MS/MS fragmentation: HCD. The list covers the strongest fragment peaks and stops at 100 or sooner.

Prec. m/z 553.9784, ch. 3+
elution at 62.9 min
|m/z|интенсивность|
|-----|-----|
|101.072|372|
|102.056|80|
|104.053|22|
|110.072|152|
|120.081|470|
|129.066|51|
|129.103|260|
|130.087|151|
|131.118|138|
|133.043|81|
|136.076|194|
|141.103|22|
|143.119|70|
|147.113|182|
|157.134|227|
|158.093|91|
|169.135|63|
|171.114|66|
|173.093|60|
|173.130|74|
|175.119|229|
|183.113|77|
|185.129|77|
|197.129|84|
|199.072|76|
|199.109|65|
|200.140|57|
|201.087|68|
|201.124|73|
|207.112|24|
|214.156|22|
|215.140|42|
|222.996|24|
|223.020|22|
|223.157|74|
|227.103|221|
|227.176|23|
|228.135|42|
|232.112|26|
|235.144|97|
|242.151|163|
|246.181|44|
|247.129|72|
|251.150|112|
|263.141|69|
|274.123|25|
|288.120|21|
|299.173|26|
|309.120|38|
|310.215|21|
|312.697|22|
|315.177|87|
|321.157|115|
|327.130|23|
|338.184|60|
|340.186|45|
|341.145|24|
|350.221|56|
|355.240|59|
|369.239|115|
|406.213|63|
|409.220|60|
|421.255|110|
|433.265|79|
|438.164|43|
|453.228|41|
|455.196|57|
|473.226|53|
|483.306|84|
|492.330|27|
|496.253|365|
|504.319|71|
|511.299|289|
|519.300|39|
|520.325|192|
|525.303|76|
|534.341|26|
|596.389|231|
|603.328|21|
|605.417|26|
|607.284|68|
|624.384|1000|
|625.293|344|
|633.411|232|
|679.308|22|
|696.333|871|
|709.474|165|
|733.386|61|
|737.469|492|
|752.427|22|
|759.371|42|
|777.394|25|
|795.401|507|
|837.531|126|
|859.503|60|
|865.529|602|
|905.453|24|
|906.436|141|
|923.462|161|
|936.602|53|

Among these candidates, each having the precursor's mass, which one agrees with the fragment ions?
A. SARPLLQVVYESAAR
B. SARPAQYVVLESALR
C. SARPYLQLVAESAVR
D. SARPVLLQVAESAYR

D (SARPVLLQVAESAYR). The counts of b and y ions that match are 7 for A, 4 for B, 3 for C and 17 for D.

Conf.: 0.99
Assigned peaks: 175.12: y1 +R; 338.18: y2 +Y; 409.22: y3 +A; 496.25: y4 +S; 625.29: y5 +E; 696.33: y6 +A; 795.40: y7 +V; 923.46: y8 +Q; 315.18: b3 +SAR; 158.09: b3^2; 511.30: b5 +PV; 624.38: b6 +L; 312.70: b6^2; 737.47: b7 +L; 369.24: b7^2; 865.53: b8 +Q; 433.27: b8^2; 321.16: y2-NH3; 607.28: y5-H2O; 679.31: y6-NH3; 777.39: y7-H2O; 905.45: y8-H2O; 906.44: y8-NH3; 453.23: y8-H2O^2; 483.31: a5; 596.39: a6; 709.47: a7; 837.53: a8; 143.12: int. VA-CO; 169.14: int. PV-CO; 171.11: int. VA; 173.09: int. AE-CO; 197.13: int. PV; 200.14: int. QV-CO; 201.09: int. AE; 214.16: int. LQ-CO; 227.18: int. LL; 228.14: int. QV; 242.15: int. LQ; 288.12: int. AES; 299.17: int. QVA; 310.22: int. PVL; 101.07: immonium Q; 102.06: immonium E; 136.08: immonium Y